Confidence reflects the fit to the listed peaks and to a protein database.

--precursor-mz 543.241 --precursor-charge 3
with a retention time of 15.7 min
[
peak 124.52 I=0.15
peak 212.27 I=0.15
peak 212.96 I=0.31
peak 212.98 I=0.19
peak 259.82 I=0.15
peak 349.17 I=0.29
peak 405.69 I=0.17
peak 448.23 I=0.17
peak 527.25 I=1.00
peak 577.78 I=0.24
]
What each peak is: 349.17 y2 +C[+71.0371]R, 448.23 y3 +V, 527.25 y8++, 577.78 y9++ +T, 405.69 y6-NH3++
Assignment: EDQTTPEQNHVC[+71.0371]R (0.90)
Modified residues: propionamide on C12
Chemical formula: C64H102N22O26S
Calculated mass: 1626.7056 Da
Share of listed intensity explained: 66%
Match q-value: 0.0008
Protein's organism: Bos taurus
Precursor neutral mass: 1626.701 Da

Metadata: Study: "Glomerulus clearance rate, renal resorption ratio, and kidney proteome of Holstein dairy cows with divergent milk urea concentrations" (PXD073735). Species of origin: Bos taurus. Conditions of this sample: strain: German Holstein; material: kidney cortex and medulla; medium: total mixed ration, 15% crude protein. Proteolysis: trypsin. Mass spectrometer: Q Exactive HF.